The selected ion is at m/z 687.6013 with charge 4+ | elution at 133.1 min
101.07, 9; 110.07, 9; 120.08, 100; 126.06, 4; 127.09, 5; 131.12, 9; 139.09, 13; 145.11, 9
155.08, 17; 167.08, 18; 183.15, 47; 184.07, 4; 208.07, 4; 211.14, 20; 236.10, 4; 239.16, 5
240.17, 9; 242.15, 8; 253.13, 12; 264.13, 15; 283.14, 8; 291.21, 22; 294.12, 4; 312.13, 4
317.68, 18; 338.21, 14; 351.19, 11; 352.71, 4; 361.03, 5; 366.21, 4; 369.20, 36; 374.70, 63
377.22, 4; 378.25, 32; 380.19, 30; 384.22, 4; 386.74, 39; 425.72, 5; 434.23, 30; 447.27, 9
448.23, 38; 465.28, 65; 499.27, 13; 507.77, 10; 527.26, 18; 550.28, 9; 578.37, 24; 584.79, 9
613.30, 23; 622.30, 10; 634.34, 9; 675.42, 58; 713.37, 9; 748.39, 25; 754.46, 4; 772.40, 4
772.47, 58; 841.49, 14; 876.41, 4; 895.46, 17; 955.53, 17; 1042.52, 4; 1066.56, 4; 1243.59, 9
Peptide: (itraq4)-SHPPANFFGSGPILQNS(ph)PPLSSK(itraq4)
Certainty: 98%
Modified residues: an iTRAQ 4-plex tag on the N-terminus, phosphorylation on S17 and an iTRAQ 4-plex tag on K23 | Monoisotopic mass: 2746.3724 Da | Error: +1.4 ppm | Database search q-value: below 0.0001 | From protein: Transforming acidic coiled-coil-containing protein 1 (Tacc1, Q6Y685) | Organism: Mus musculus | Order taken from the database: S1-H2, P3-A5, S10-G11, P12-Q15, N16-S17
Peak labels:
101.07,imm. Q
110.07,imm. H
120.08,imm. F
127.09,int. GP-CO
145.11,intact tag
155.08,int. GP
183.15,int. PI-CO
211.14,int. PI
242.15,int. LQ
283.14,int. PAN
291.21,y(1)
317.68,b(5) 2+
338.21,y(5) 2+
351.19,b(2)-H2O
369.20,b(2)
374.70,b(6) 2+
378.25,y(2)
380.19,int. PPAN
386.74,y(6) 2+
447.27,y(3)-H2O
448.23,b(7) 2+
465.28,y(3)
527.26,y(8) 2+
550.28,b(9) 2+
578.37,y(4)
584.79,b(10)-H2O 2+
613.30,b(11)-H2O 2+
622.30,b(11) 2+
634.34,b(5)
675.42,y(5)
748.39,b(6)
754.46,y(6)-H2O
772.40,y(13)-H2O 2+
772.47,y(6)
841.49,y(7)-H3PO4
895.46,b(7)
955.53,y(8)-H3PO4
1042.52,b(8)
1243.59,b(11)

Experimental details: Species: Mus musculus. Protease: trypsin. Mass spectrometer used: Q Exactive.